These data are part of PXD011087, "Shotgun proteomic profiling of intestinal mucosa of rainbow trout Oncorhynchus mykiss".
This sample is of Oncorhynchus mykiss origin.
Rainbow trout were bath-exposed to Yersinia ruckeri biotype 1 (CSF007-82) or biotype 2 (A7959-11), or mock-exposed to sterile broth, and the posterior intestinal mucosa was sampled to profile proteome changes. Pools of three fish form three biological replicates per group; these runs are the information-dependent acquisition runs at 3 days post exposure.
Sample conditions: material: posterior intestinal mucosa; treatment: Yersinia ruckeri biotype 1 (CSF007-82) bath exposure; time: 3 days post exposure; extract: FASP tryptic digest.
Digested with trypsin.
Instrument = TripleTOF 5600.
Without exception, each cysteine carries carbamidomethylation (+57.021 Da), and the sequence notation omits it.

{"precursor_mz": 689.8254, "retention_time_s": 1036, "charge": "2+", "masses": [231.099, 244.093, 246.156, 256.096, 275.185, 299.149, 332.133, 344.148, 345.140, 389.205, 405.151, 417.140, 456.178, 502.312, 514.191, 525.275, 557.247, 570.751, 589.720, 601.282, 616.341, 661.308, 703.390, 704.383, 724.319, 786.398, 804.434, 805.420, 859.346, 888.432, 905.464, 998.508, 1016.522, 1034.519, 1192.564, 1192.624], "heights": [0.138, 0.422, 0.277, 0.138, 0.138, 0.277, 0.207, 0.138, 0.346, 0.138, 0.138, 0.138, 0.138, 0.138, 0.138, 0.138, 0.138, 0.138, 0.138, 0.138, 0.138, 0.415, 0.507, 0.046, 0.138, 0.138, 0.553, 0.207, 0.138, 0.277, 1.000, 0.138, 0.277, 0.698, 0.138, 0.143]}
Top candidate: ADGTETTSNLNQK
ID confidence: very high
Competing matches: none
Formula: C54H91N17O25 | Monoisotopic mass: 1377.6372 Da | Error: -0.7 ppm | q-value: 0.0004 | Neutral mass: 1377.636 Da | Order taken from the database: A1-D2, T7-S8, N9-K13
Peak labels: y5 (616.34), y7 +TS (804.43), y8 +T (905.46), y9 +E (1034.52), y11 +GT (1192.56), b3 +ADG (244.09), b4 +T (345.14), y7-H2O (786.40), y8-NH3 (888.43), b5-H2O (456.18), b9-H2O (859.35), internal TE (231.10)